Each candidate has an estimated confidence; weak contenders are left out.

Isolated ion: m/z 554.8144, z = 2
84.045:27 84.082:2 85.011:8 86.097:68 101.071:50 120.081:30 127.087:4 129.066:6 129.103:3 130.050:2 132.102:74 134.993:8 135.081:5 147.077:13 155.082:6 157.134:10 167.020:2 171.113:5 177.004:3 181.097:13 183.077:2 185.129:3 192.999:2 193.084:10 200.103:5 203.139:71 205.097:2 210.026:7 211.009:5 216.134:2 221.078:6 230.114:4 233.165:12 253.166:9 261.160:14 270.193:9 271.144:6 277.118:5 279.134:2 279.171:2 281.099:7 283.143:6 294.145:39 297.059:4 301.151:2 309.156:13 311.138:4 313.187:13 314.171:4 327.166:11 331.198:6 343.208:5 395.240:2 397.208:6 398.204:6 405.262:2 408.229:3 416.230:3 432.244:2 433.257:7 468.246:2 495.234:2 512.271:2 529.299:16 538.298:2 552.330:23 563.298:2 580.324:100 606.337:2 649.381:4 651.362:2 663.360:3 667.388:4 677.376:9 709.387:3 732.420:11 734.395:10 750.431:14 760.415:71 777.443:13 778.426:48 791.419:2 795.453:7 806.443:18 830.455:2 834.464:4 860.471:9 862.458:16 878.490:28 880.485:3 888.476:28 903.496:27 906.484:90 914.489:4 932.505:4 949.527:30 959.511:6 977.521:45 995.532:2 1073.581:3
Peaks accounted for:
  132.102 y1 +L
  203.139 y2 +A
  331.198 y3 +Q
  432.244 y4 +T
  529.299 y5 +P
  995.532 y8 +RYF
  270.193 b2 +IR
  433.257 b3 +Y
  580.324 b4 +F
  677.376 b5 +P
  778.426 b6 +T
  906.484 b7 +Q
  977.521 b8 +A
  185.129 y2-H2O
  313.187 y3-H2O
  314.171 y3-NH3
  512.271 y5-NH3
  253.166 b2-NH3
  416.230 b3-NH3
  563.298 b4-NH3
  760.415 b6-H2O
  888.476 b7-H2O
  959.511 b8-H2O
  405.262 a3
  552.330 a4
  649.381 a5
  750.431 a6
  878.490 a7
  949.527 a8
  200.103 internal-QA
  230.114 internal-TQ
  283.143 internal-YF-CO
  301.151 internal-TQA
  309.156 internal-PTQ-H2O
  311.138 internal-YF
  327.166 internal-PTQ
  398.204 internal-PTQA
  84.045 imm. Q-NH3
  86.097 imm. L/I
  101.071 imm. Q
  120.081 imm. F
Suggested sequence: IRYFPTQAL
Confidence: more likely than not, 70%
Other possibilities: LRYFPTQAL (less likely, 25%)
Leucine and isoleucine cannot be told apart here.
Precursor neutral mass: 1107.614 Da

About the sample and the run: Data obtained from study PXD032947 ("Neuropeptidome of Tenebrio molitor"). Sample source (organism): Tenebrio molitor. Undigested sample; no protease applied. These spectra were measured on Q Exactive.